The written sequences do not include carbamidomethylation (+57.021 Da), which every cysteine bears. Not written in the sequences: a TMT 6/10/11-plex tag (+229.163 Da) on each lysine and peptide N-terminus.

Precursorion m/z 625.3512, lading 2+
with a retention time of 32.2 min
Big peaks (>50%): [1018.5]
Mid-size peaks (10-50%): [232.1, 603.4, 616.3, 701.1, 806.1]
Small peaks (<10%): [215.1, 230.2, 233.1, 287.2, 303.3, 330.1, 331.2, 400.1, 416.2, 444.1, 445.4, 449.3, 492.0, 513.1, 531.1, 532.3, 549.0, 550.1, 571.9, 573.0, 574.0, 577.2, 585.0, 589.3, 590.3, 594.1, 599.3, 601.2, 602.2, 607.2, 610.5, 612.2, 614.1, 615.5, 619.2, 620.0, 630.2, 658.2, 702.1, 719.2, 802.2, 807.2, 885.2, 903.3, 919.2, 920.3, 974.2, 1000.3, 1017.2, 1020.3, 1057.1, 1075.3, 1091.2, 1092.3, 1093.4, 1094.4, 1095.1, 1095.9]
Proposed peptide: TISVATTDGR
Conf.: secure, 99%
Elemental formula: C49[13C]4H93N14[15N]O19 | Mass error: +0.1 ppm | Bonds covered: 9 of 9 | Organism: Mus musculus | Neutral mass: 1248.688 Da | Order not fixed by the main ion series: none
Fragment ions: y2 = 232.1, b1 = 331.2, b2 = 444.1, y5 = 549.0, y5 M+1 = 550.1, b4-H2O = 612.2, precursor-H2O^2 = 616.3, y6 = 620.0, b4 = 630.2, b5 = 701.1, y7 = 719.2, b6 = 802.2, y8 = 806.1, y8 M+1 = 807.2, b7-H2O = 885.2, b7 = 903.3, y9 = 919.2, y9 M+1 = 920.3, b8-H2O = 1000.3, b8 = 1018.5, b9 = 1075.3

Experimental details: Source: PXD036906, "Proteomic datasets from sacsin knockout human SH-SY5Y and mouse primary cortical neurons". The sample was sourced from Mus musculus. Peptides were generated by digestion with trypsin. Fragmentation method: CID. Fragments were measured at unit resolution, so match them within 0.5 m/z.